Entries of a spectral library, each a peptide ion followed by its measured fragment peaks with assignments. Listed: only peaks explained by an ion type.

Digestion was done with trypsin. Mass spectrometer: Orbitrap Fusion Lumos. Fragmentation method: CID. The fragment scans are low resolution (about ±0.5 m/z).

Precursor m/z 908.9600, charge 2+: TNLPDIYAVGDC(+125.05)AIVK
1488.6;100 y(13)
830.2;79 y(7)
1163.5;79 y(10)
744.6;74 y(13)²⁺
1000.3;69 y(9)
987.3;51 b(9)
817.1;31 b(7)
654.1;30 b(6)
1391.4;28 y(12)
899.9;24 parent-H2O²⁺
1276.4;21 y(11)
773.3;17 y(6)
969.3;17 b(9)-H2O
658.1;15 y(5)
789.1;13 a(7)
988.2;12 b(9) isotope
Estimated probability: 0.99

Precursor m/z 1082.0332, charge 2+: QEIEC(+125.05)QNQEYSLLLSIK
1663.8;100 y(13)
936.3;84 y(8)
1072.7;79 parent-H2O²⁺
1307.6;75 y(11)
773.3;74 y(7)
953.3;65 y(15)²⁺ or b(7)-NH3
1193.4;64 y(10)
573.1;63 y(5)
1065.3;54 y(9)
1792.7;48 y(14)
460.2;48 y(4)
832.2;43 y(13)²⁺
1435.7;43 y(12)
686.3;42 y(6)
1816.7;35 b(14)
347.1;33 y(3)
1390.4;28 b(10)
1373.5;27 b(10)-NH3
1418.6;24 y(12)-NH3
1703.6;21 b(13)
896.7;21 y(14)²⁺
1227.3;20 b(9)
1905.9;19 y(15)
1799.7;18 b(14)-NH3
1590.6;17 b(12)
371.1;16 b(3)
Estimated probability: 0.99